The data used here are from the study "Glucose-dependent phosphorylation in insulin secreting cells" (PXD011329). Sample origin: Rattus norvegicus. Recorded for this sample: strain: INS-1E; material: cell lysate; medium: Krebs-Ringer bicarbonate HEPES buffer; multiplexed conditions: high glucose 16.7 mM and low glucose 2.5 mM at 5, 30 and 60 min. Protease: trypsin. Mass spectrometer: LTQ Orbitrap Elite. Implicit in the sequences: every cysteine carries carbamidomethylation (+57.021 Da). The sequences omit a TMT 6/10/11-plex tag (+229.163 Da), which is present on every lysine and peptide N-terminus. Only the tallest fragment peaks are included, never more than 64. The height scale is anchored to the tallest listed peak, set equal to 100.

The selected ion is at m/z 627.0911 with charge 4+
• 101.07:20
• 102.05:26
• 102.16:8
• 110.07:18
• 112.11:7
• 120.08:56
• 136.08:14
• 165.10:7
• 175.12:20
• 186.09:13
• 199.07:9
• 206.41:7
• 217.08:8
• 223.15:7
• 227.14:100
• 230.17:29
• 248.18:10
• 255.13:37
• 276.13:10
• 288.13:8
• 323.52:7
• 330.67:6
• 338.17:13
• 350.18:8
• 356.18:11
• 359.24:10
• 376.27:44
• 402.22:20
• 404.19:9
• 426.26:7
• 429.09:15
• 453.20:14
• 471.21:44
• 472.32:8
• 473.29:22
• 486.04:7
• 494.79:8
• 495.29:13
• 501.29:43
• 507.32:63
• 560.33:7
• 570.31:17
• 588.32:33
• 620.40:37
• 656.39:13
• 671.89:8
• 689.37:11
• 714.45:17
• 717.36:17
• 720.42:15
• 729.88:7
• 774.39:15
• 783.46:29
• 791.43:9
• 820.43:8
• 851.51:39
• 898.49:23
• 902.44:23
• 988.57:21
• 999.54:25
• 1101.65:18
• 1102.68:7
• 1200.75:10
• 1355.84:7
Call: DGVSEGQFQQVLHHELLAIR, probability 99%
Formula: C108[13C]4H178N31[15N]O33
Explained intensity: 43%
Observed mass: 2504.335 Da
Residues whose order the peaks leave open: D1-G2, F8-V11, E15-L16, A18-I19
Marked peaks: immonium Q at 101.07 | immonium E at 102.05 | immonium H at 110.07 | immonium F at 120.08 | y1 at 175.12 | whole tag at 230.17 | y3 at 359.24 | b2 at 402.22 | int(QFQ) at 404.19 | y7^2+ at 426.26 | y4 at 472.32 | a3 at 473.29 | y8^2+ at 494.79 | b3 at 501.29 | a4 at 560.33 | b4-18 at 570.31 | b4 at 588.32 | y11-17^2+ at 656.39 | y6 at 714.45 | b5 at 717.36 | b6 at 774.39 | y7 at 851.51 | b7 at 902.44 | y8 at 988.57 | y9 at 1101.65